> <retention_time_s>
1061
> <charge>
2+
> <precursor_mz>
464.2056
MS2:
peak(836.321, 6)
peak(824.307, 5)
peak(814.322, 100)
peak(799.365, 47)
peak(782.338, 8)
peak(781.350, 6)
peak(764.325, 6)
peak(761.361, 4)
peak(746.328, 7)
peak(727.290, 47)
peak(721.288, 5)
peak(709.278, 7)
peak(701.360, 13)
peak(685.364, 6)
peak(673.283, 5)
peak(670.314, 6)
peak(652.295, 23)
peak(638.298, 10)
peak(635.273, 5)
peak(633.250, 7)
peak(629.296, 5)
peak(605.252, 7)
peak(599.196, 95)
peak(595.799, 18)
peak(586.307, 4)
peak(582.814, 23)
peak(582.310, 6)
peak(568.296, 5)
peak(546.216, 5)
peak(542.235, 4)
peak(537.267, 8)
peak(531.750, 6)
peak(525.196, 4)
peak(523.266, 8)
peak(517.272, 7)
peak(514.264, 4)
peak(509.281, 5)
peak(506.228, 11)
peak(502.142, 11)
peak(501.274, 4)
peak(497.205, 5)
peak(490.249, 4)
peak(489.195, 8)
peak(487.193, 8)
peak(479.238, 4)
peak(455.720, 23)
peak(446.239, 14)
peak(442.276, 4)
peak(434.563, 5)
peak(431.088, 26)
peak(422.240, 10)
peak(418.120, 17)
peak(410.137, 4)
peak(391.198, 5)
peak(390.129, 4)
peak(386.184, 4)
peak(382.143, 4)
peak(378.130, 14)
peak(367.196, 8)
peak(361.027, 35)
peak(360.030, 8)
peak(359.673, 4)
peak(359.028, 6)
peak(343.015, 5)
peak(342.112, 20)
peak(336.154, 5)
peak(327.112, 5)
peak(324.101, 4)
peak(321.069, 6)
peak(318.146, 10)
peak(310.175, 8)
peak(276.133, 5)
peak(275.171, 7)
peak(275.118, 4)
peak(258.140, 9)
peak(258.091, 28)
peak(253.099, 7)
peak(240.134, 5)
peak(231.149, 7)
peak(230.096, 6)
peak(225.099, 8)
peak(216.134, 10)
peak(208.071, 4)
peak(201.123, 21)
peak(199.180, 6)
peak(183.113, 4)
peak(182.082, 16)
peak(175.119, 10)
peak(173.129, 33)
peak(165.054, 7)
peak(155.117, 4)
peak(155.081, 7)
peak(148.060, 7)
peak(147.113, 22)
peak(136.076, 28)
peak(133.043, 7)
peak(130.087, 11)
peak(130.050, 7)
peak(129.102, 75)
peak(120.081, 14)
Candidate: LSKPC(cam)C(cam)Y
Conf.: almost certain
Modifications: carbamidomethylation on C5 and carbamidomethylation on C6
Calculated mass: 926.3990 Da
Cleavages seen: 6 of 6
Precursor neutral mass: 926.397 Da
Termini: one end was not made by the enzyme
Order taken from the database: none
Fragment annotation: 182.082 y1, 342.112 y2, 502.142 y3, 599.196 y4, 727.290 y5, 814.322 y6, 201.123 b2, 586.307 b5, 746.328 b6, 324.101 y2-H2O, 183.113 b2-H2O, 568.296 b5-H2O, 173.129 a2, 386.184 KPC(cam) internal, 418.120 PC(cam)C(cam) internal, 546.216 KPC(cam)C(cam) internal, 133.043 imm. C(cam), 136.076 imm. Y

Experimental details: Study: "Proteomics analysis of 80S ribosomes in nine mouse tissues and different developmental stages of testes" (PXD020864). Biological source: Mus musculus. The sample: material: brain; time: adult; extract: 80S ribosome (monosome) proteins. Proteins were subjected to digestion with trypsin. Which instrument and fragmentation? Orbitrap Fusion Lumos and HCD.